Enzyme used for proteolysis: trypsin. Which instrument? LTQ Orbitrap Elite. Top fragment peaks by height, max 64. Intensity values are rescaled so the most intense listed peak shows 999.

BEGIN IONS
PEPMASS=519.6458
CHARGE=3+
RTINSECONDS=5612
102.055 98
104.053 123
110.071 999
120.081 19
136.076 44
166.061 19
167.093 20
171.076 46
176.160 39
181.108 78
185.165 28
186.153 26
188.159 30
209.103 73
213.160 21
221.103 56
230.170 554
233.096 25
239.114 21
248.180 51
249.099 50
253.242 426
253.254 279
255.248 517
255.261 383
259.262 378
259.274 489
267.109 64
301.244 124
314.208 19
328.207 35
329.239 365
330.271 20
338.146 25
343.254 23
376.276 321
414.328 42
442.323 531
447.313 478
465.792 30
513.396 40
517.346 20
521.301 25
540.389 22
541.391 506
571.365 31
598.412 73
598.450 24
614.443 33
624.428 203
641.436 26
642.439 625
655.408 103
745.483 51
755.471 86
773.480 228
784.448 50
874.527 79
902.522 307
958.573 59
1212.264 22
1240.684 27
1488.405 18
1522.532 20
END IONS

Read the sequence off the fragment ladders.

The neutral mass calculated from the precursor m/z 519.6458 and charge 3+ is 1555.916 Da.

y series, reading in from the C-terminus, initial value water plus a proton (19.018):
y1 376.276: +357.258 = K(+229.16)
y2 447.313: +71.037 = A
y4 655.408: +208.095 = possibly A + H (order not shown)
y5 784.448: +129.040 = E
MH+ - last y ion: 772.47 = a stretch of undetermined residues

From a start of one proton (1.007), the b ions read from the N-terminal end:
b1 329.239: +328.232 = V with the terminal +229.16
b2 442.323: +113.084 = L/I
b3 541.391: +99.068 = V
b4 642.439: +101.048 = T
b5 773.480: +131.041 = M
b6 902.522: +129.042 = E

These steps get as far as [+229.1629]-VLVTME[208.095 Da]AK[+229.1629], leaving the gaps open. Leu and Ile weigh the same, so both are written L.

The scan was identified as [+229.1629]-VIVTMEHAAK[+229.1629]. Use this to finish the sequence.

208.095 Da is HA, whose residues add up to 208.096.
Its calculated mass is 1555.916 Da, and the precursor gives 1555.916.

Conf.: 99%
Fragment assignments:
102.055	imm. E
104.053	imm. M
110.071	imm. H
181.108	internal HA-CO
185.165	internal IV-CO
209.103	internal HA
213.160	internal IV
230.170	tag ion
233.096	internal TM
239.114	internal EH-CO
249.099	internal EH-H2O
267.109	internal EH
301.244	a1+
314.208	internal IVT
328.207	y4++
329.239	b1+
338.146	internal EHA
376.276	y1+
414.328	a2+
442.323	b2+
447.313	y2+
513.396	a3+
541.391	b3+
614.443	a4+
624.428	b4-H2O+
642.439	b4+
655.408	y4+
745.483	a5+
755.471	b5-H2O+
773.480	b5+
784.448	y5+
874.527	a6+
902.522	b6+